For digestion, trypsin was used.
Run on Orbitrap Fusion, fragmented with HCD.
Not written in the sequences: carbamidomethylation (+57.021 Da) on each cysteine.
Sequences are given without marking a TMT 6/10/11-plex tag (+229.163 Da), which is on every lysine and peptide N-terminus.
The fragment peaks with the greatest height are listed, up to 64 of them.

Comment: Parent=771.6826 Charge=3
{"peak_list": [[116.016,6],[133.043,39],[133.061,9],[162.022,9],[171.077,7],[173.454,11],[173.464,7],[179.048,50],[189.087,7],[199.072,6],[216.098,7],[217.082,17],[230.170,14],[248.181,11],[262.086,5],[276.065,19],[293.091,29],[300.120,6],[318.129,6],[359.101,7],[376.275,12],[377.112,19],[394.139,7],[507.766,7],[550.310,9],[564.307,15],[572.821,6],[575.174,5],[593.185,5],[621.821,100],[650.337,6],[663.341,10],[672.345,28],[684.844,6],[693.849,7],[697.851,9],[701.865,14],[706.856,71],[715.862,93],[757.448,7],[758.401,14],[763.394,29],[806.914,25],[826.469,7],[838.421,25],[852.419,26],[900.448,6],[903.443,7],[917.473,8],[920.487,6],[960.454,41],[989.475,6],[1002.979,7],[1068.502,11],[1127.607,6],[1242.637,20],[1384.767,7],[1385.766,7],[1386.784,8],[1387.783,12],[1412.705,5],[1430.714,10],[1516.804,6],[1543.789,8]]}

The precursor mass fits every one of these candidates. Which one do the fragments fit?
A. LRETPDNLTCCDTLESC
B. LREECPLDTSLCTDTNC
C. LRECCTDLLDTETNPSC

B, which is LREECPLDTSLCTDTNC. Count the b and y ions that match: 1 for A, 15 for B and 1 for C.

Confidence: almost certain
Peaks accounted for: 179.048 (y1), 293.091 (y2), 394.139 (y3), 917.473 (b5), 507.766 (b6²⁺), 1127.607 (b7), 564.307 (b7²⁺), 1242.637 (b8), 621.821 (b8²⁺), 672.345 (b9²⁺), 1430.714 (b10), 715.862 (b10²⁺), 1543.789 (b11), 852.419 (b12²⁺), 960.454 (b14²⁺), 276.065 (y2-NH3), 377.112 (y3-NH3), 593.185 (y5-NH3), 900.448 (b5-NH3), 663.341 (b9-H2O²⁺), 1412.705 (b10-H2O), 706.856 (b10-H2O²⁺), 763.394 (b11-H2O²⁺), 171.077 (internal-TS-H2O), 189.087 (internal-TS), 199.072 (internal-DT-H2O), 216.098 (internal-TN), 217.082 (internal-DT), 262.086 (internal-CT), 300.120 (internal-TDT-H2O), 318.129 (internal-TDT), 133.043 (imm. C(cam)), 230.170 (intact tag)